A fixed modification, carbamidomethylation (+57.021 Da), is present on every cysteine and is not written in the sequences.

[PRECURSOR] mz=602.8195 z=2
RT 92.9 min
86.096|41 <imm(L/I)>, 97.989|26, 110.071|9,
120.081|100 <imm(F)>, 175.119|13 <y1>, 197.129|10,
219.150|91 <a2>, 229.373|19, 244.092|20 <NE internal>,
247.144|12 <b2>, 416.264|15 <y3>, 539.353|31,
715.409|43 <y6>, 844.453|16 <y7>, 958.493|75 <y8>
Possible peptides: {"FVNELGELQR": "99%"}
Molecular formula: C53H85N15O17; Monoisotopic mass: 1203.6248 Da; Share of listed intensity explained: 82%; Bond coverage: 5 of 9; Protein match: Signal transducer and activator of transcription 1 (sta-1, Q9NAD6); Location: 34-43; Measured neutral mass: 1203.624 Da; Stretches of unproven order: F1-V2, L5-E7, L8-Q9

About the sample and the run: Taxonomy: Caenorhabditis elegans. Sample conditions: material: whole animals, neuronal proteins labelled by TurboID; genotype: pkc-1(nj3) loss of function; pan-neuronal TurboID; time: young adult; extract: streptavidin-enriched proteins, total peptides. Digest: trypsin. Data were collected with HCD fragmentation on Q Exactive HF.